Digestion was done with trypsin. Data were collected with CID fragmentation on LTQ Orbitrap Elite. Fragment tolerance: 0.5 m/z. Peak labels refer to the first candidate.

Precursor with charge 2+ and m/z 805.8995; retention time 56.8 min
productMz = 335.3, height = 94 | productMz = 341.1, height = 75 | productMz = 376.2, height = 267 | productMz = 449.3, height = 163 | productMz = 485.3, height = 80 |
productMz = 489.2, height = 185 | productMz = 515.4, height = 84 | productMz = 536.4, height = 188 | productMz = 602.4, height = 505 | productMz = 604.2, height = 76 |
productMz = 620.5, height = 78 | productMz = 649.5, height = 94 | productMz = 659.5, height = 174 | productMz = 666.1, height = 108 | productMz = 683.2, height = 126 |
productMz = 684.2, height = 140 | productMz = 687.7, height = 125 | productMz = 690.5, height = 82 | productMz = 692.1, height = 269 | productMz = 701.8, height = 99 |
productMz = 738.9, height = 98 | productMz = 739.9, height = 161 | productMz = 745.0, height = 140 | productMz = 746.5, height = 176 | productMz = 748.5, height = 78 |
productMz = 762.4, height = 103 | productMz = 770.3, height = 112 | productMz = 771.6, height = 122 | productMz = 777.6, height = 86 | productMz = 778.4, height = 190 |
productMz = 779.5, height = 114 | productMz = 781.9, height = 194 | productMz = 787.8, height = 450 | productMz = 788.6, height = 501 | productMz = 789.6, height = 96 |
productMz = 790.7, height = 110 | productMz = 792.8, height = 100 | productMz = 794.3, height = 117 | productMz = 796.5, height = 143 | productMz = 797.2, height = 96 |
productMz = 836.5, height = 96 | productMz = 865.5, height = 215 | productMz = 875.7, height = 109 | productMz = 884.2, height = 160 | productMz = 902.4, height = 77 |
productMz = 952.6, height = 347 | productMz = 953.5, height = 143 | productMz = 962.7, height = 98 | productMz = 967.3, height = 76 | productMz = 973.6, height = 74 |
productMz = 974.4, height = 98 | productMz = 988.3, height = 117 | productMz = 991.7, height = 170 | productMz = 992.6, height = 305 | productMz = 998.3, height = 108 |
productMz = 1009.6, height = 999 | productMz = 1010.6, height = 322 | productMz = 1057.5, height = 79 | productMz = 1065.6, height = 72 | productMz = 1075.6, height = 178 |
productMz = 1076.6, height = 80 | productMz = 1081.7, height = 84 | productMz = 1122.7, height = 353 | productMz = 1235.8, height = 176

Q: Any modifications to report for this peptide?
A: Yes, the following: oxidation on M3.

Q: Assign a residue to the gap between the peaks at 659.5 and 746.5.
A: The difference is 87.0, which corresponds to serine (S), residue mass 87.0.

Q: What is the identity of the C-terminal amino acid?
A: It is lysine (K).

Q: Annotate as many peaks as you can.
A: 335.3 = y3 +STK, 449.3 = y4 +N, 536.4 = y5 +S, 649.5 = y6 +L, 778.4 = y7 +E, 865.5 = y8 +S, 952.6 = y9 +S, 1009.6 = y10 +G, 1122.7 = y11 +L, 1235.8 = y12 +I, 692.1 = y13++ +M(+15.99), 748.5 = y14++ +I, 376.2 = b3 +DIM(+15.99), 602.4 = b5 +IL, 659.5 = b6 +G, 746.5 = b7 +S, 962.7 = b9 +SE, 1075.6 = b10 +L, 992.6 = y10-NH3, 797.2 = p-H2O++, 779.5 = y7 iso1, 953.5 = y9 iso1, 1010.6 = y10 iso1, 1076.6 = b10 iso1

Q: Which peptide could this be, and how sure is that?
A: DIM(+15.99)ILGSSELSNSTK, 99%

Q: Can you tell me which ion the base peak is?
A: m/z 1009.6 represents y10, namely the last 10 residues (GSSELSNSTK), charge 1+.